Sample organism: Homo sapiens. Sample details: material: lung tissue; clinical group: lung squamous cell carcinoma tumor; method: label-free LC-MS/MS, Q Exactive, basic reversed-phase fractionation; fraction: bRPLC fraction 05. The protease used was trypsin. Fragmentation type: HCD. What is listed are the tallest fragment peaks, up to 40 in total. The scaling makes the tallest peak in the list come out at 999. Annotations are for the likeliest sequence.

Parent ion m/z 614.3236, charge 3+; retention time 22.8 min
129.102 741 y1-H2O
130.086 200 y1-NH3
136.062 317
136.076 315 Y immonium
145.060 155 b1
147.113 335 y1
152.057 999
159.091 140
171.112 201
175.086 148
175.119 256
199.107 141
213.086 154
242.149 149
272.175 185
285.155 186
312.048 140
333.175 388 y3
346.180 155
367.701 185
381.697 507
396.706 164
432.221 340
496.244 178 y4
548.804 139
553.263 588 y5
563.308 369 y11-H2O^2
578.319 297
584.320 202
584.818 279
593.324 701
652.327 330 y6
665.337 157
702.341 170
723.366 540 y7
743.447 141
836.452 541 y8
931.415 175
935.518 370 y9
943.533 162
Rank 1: [+43.0058]-TPDKVNHAVLAVGYGEK (confident, 99%)
Modifications: carbamylation on the N-terminus; Formula: C81H129N23O26; Calculated mass: 1839.9479 Da; Error: +0.6 ppm; Share of listed intensity explained: 43%; Protein match: Pro-cathepsin H (CTSH, P09668); Location: 275-291; Taxon: Homo sapiens; Residues whose order the peaks leave open: P2-A8, G15-E16